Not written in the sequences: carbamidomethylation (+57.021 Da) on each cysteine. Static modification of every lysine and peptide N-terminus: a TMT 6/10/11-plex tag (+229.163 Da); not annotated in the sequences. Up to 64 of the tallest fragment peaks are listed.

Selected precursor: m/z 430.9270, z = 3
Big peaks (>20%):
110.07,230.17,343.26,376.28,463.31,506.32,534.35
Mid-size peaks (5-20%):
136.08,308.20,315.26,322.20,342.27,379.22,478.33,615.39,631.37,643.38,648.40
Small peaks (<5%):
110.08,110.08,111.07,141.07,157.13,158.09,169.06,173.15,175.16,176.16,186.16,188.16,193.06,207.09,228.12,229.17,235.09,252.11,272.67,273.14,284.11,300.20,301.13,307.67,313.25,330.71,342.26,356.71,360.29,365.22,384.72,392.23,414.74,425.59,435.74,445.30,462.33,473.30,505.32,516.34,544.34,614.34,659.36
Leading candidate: IYHNASK 0.99
Matched intensity: 86%
Bonds covered: 6 of 6
Precursor neutral mass: 1289.759 Da
Termini: one end was not made by the enzyme
Residues the ladder does not order: none
Fragment annotation: 110.07: immonium H; 136.08: immonium Y; 230.17: intact tag; 252.11: int. HN; 273.14: int. YH-CO; 301.13: int. YH; 315.26: a1; 322.20: b3^2; 343.26: b1; 376.28: y1; 379.22: b4^2; 384.72: y5-NH3^2; 414.74: b5^2; 445.30: y2-H2O; 463.31: y2; 478.33: a2; 506.32: b2; 516.34: y3-H2O; 534.35: y3; 615.39: a3; 631.37: y4-NH3; 643.38: b3; 648.40: y4

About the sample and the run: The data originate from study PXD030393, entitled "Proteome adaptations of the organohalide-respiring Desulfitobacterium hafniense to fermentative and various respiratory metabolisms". Sample source (organism): Desulfitobacterium hafniense DCB-2. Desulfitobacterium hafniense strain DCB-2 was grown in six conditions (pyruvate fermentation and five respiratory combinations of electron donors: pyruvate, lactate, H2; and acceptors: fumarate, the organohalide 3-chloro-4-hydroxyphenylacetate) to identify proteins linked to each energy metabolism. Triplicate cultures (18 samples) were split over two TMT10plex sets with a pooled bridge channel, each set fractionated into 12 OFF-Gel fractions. Conditions of this sample: strain: DCB-2; material: cells; extract: OFF-Gel peptide fraction; fraction: 12. The digestion used trypsin. Note that the data were acquired on Orbitrap Fusion Lumos with HCD fragmentation.